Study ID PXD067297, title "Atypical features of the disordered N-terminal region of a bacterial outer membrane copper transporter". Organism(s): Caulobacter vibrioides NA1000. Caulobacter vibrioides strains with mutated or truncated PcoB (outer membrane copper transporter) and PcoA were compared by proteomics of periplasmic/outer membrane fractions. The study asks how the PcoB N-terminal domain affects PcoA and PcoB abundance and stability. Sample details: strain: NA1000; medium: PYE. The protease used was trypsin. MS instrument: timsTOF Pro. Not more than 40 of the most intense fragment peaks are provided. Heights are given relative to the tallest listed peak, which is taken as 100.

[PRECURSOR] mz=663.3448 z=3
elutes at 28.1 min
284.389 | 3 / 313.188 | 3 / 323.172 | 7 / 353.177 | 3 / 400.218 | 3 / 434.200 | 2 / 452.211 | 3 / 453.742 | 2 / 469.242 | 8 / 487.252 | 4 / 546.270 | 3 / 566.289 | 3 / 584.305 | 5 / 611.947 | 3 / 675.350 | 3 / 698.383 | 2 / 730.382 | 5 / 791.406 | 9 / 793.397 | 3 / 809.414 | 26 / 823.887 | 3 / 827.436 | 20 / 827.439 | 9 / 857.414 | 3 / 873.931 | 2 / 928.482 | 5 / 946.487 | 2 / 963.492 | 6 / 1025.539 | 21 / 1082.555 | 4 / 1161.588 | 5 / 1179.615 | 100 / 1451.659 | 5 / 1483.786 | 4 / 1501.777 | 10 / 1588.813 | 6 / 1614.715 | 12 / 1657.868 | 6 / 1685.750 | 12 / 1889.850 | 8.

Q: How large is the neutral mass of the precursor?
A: The value is 1987.013 Da, the product of (m/z − 1.00728) and 3.

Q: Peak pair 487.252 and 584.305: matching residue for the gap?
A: The match is proline (P): gap 97.053, residue mass 97.053.

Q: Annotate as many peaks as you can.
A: 546.27 y5 | 730.38 y7 +AL | 827.44 y8 +P | 928.48 y9 +T | 1025.54 y10 +P | 1082.56 y11 +G | 1179.62 y12 +P | 1501.78 y15 +PPQ | 1588.81 y16 +S | 873.93 y18^2 +AS | 313.19 b3 +QLA | 400.22 b4 +S | 487.25 b5 +S | 584.31 b6 +P | 809.41 b8 +PQ | 963.49 b10 +PG | 1161.59 b12 +PT | 1483.79 y15-H2O | 469.24 b5-H2O | 566.29 b6-H2O | 791.41 b8-H2O | 323.17 int(PPQ)

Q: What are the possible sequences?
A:
* QLASSPPQPGPTPALEQGGR (99%)
Probably co-isolated: VGFAYTDTDRENYNPAR [z=3] - 1451.66 y12 | 1614.72 y13 | 1685.75 y14 | 1889.85 y16